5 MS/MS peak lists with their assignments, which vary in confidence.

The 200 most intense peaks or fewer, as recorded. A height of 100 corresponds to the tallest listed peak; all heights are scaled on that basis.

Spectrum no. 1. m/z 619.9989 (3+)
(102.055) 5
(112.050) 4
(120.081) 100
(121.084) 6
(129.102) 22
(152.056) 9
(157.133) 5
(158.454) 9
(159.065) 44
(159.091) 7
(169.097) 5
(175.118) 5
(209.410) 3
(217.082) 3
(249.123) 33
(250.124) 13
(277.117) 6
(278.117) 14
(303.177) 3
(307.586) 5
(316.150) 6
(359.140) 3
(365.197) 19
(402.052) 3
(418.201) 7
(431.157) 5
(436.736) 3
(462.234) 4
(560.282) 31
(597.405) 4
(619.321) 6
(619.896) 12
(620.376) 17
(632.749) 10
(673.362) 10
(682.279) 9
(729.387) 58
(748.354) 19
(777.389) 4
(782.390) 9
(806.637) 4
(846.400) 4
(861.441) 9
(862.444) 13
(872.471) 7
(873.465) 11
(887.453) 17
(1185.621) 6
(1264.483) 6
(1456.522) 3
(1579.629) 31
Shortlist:
1) IRLTLC(cam)DVSAPAVEASR: 0.90
Precursor mass error: -1.6 ppm; Cleavages seen: 6 of 16; Protein match: Ribosomal RNA small subunit methyltransferase C (rsmC, Q8X510); Residues: 221-237; Protein's organism: Escherichia coli; Precursor neutral mass: 1856.975 Da; Residues the ladder does not order: I1-L5, C6-D7, S9-A10, P11-V13, E14-S16
Marked peaks: [(102.055, "E immonium"), (175.118, "y1"), (365.197, "y7^2"), (436.736, "b7^2"), (462.234, "y4"), (597.405, "b5"), (729.387, "y7"), (872.471, "b7"), (887.453, "y9")]

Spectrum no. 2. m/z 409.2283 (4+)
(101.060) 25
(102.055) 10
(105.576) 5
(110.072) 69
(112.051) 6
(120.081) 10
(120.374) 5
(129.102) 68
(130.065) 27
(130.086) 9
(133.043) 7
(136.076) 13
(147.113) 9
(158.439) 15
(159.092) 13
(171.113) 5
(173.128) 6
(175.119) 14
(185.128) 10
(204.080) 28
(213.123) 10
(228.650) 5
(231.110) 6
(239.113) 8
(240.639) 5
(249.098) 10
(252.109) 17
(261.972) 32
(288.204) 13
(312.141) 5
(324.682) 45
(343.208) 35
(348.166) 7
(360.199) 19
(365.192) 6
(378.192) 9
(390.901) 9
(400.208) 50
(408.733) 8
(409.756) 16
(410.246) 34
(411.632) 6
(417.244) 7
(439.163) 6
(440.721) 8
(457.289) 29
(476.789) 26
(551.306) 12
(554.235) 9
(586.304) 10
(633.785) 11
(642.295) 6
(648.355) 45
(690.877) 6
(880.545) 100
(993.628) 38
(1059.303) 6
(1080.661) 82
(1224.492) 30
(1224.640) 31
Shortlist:
1) HTWESIGRPLPGRK: 0.90
Precursor mass error: -0.5 ppm; Cleavages seen: 6 of 13; Protein match: Dihydrofolate reductase (folA, P0ABQ4); Residues: 45-58; Protein's organism: Escherichia coli; Precursor neutral mass: 1632.884 Da; Residues the ladder does not order: H1-T2, W3-E4, G7-L10, P11-R13
Marked peaks: [(102.055, "E immonium"), (110.072, "H immonium"), (129.102, "y1-H2O"), (130.086, "y1-NH3"), (147.113, "y1"), (159.092, "W immonium"), (239.113, "b2"), (343.208, "y3-NH3"), (457.289, "y4"), (554.235, "b4"), (880.545, "y8"), (993.628, "y9"), (1080.661, "y10")]

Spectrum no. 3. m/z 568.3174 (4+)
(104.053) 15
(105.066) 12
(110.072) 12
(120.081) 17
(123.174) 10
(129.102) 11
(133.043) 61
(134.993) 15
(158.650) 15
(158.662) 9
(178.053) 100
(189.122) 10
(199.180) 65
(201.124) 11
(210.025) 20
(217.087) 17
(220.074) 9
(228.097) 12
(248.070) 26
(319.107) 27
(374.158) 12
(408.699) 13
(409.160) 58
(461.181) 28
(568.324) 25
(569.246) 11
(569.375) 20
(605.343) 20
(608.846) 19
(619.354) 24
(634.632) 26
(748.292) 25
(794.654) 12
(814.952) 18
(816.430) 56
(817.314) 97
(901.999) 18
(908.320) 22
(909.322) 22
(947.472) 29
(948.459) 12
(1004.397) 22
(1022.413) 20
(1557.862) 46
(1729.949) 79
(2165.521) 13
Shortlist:
1) LIDQATAEIVETAKRTGAQVR: 0.60
2) something unlisted: 0.40
Precursor neutral mass: 2269.240 Da
Marked peaks: [(199.180, "a2"), (608.846, "y11^2"), (814.952, "y15^2"), (1557.862, "y14"), (1729.949, "y16")]

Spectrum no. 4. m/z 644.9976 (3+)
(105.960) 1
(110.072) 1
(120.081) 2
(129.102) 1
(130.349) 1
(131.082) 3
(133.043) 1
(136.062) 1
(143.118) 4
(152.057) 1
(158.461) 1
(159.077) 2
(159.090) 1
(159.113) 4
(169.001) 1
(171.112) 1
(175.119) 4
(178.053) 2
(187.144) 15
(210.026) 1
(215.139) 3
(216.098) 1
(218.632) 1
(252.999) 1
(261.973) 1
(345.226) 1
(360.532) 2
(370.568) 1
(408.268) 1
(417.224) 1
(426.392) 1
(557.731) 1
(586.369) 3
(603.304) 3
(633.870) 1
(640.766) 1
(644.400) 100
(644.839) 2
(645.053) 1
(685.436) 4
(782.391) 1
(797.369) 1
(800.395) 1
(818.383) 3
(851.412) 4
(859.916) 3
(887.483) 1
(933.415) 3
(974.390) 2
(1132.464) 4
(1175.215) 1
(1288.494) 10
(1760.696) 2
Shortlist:
1) TLTDKLTNIDNTWNQR: 0.90
Precursor mass error: +0.4 ppm; Cleavages seen: 7 of 15; Protein match: Uncharacterized protein YgiM (ygiM, P0ADU0); Residues: 104-119; Protein's organism: Escherichia coli; Precursor neutral mass: 1931.971 Da; Residues the ladder does not order: T1-L2, T3-N8, N11-T12, N14-Q15
Marked peaks: [(159.090, "W immonium"), (175.119, "y1"), (187.144, "a2"), (215.139, "b2"), (417.224, "y3"), (603.304, "y4"), (800.395, "y6-H2O"), (818.383, "y6"), (851.412, "y14-NH3^2"), (859.916, "y14^2"), (887.483, "b8"), (933.415, "y7")]

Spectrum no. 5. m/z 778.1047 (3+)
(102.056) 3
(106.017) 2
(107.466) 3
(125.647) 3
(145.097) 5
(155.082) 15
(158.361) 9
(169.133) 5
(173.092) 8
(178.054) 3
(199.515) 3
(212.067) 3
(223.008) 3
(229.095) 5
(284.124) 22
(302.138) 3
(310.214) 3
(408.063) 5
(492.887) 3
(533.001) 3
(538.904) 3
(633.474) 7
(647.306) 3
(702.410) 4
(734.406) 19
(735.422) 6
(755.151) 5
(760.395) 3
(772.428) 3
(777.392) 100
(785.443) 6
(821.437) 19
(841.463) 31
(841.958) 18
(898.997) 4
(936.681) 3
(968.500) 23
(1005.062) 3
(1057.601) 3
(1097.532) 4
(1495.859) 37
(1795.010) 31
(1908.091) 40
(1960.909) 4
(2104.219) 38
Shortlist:
1) NNPVLIGEPGVGKTAIVEGLAQR: 0.90
Precursor mass error: +0.5 ppm; Cleavages seen: 7 of 22; Protein match: Chaperone protein ClpB (clpB, P63285); Residues: 200-222; Protein's organism: Escherichia coli; Precursor neutral mass: 2331.292 Da; Residues the ladder does not order: P3-V4, G7-E8, P9-K13, T14-I16, V17-R23
Marked peaks: [(102.056, "E immonium"), (145.097, "internal-TA-CO"), (155.082, "internal-PG"), (173.092, "internal-TA"), (212.067, "b2-NH3"), (229.095, "b2"), (284.124, "internal-GEP"), (310.214, "internal-PVL"), (772.428, "y7"), (841.463, "y17^2"), (841.958, "y17^2+i"), (1057.601, "y10"), (1495.859, "y15"), (1795.010, "y18"), (1908.091, "y19"), (2104.219, "y21")]

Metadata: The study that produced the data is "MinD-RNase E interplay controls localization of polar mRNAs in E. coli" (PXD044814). The sample was obtained from Escherichia coli. Enzymatic digestion was performed using trypsin. Mass spectrometer used: Q Exactive Plus. Where isotope peaks gave a fragment's charge, it was converted to its singly charged m/z.